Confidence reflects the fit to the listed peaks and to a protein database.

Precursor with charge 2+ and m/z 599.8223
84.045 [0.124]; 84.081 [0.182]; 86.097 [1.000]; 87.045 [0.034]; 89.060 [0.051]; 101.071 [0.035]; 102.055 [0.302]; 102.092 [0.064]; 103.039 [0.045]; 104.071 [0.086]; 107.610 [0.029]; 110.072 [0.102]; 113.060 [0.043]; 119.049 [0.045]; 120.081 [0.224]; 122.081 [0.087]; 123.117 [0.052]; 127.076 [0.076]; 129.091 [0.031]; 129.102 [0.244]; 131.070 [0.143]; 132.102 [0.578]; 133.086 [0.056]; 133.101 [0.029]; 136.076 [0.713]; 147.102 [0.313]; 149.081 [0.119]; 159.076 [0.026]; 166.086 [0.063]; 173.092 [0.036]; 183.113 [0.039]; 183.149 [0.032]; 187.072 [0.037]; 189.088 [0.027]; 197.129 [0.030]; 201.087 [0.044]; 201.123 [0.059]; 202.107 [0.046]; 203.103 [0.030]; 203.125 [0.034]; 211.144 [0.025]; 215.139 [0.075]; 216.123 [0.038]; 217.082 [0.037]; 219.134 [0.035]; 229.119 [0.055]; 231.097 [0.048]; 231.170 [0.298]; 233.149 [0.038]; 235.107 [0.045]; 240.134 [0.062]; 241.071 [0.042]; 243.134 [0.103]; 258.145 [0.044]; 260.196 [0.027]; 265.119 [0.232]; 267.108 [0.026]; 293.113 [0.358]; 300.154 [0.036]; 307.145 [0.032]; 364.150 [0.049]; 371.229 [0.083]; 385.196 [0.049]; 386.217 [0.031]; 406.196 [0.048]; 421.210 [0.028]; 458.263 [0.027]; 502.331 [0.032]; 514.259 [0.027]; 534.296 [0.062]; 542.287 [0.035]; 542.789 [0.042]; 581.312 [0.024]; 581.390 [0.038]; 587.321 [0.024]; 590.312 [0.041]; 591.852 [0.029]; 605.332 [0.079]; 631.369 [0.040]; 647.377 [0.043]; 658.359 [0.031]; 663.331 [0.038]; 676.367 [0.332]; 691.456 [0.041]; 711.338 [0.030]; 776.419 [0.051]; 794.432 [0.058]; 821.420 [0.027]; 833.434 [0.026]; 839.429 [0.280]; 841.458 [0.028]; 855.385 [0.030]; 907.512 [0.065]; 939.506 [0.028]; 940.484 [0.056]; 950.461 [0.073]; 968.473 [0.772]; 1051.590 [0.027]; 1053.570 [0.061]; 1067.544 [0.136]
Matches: {"KEISFAYEVL": "high, 99%"}
Modified residues: none
Molecular formula: C57H87N11O17
Bond coverage: 8 of 9
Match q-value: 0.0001
Protein match: DnaJ homolog subfamily A member 2 (DNAJA2, O60884)
Position in protein: 48-57
Peak annotations: 132.102 = y1; 231.170 = y2; 258.145 = b2; 371.229 = b3; 458.263 = b4; 605.332 = b5; 676.367 = b6; 839.429 = b7; 968.473 = b8; 1067.544 = b9; 240.134 = b2-H2O; 587.321 = b5-H2O; 658.359 = b6-H2O; 821.420 = b7-H2O; 950.461 = b8-H2O; 940.484 = a8; 183.113 = int(IS-H2O); 201.123 = int(IS); 215.139 = int(EI-CO); 229.119 = int(EV); 235.107 = int(SF); 243.134 = int(EI); 364.150 = int(AYE); 84.045 = immonium E-H2O; 84.081 = immonium K-NH3; 86.097 = immonium L/I; 102.055 = immonium E; 120.081 = immonium F; 136.076 = immonium Y
Further peaks fit a co-eluting peptide: YELYEKLEL, 2+, precursor 600.31. Ions: 293.113 = b2; 406.196 = b3; 631.369 = y5; 794.432 = y6; 907.512 = y7

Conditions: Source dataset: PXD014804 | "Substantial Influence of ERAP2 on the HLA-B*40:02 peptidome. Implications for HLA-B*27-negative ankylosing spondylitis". Species sampled: Homo sapiens. Which protease was used? None; the peptides were measured undigested. Fragment spectra were generated by HCD and measured on Q Exactive.